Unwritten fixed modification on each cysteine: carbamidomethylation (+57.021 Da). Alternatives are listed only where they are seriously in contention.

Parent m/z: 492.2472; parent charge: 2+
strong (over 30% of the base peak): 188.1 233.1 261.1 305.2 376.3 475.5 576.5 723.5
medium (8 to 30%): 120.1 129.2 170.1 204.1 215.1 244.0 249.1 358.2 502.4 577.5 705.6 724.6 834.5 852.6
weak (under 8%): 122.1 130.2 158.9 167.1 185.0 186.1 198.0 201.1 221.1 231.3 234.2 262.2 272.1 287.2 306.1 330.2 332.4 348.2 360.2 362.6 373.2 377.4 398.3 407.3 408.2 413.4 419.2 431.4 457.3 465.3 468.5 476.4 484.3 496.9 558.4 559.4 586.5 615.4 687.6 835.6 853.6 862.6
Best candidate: MEFTVATGK
Chance of being right: 0.99
Alternatives: none close
Molecular formula: C43H70N10O14S; Explained intensity: 70%; Cleavages seen: 7 of 8; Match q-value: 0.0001; From protein: DNA-directed RNA polymerase subunit alpha (rpoA, B7L0S5); Residues: 145-153; Protein's organism: Methylorubrum extorquens; Stretches of unproven order: G8-K9
Assigned peaks:
- F immonium, 120.1
- y1-H2O, 129.2
- y2, 204.1
- a2, 233.1
- b2, 261.1
- y3-H2O, 287.2
- y3, 305.2
- y4-H2O, 358.2
- y4, 376.3
- y4 isotope, 377.4
- y5-H2O, 457.3
- y5, 475.5
- y5 isotope, 476.4
- y6-H2O, 558.4
- y6, 576.5
- y6 isotope, 577.5
- y7-H2O, 705.6
- y7, 723.5
- y7 isotope, 724.6
- y8-H2O, 834.5
- y8, 852.6
- y8 isotope, 853.6

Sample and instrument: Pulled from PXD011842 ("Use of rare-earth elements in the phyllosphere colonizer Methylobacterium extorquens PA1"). Sampled organism(s): Methylorubrum extorquens PA1. The study examines how rare-earth elements such as La3+ regulate methanol dehydrogenases and other proteins in the phyllosphere bacterium Methylobacterium extorquens PA1. Proteomes of bacteria recovered from Arabidopsis thaliana leaves (in planta) were compared with those of bacteria grown on plates, and La3+-regulated proteins were identified in defined media. Sample details: strain: PA1; material: bacterial cells. Protein digestion was performed with trypsin. The mass spectrometer used was Orbitrap Fusion, with HCD as the fragmentation method. Fragments were measured at unit resolution, so match them within 0.5 m/z.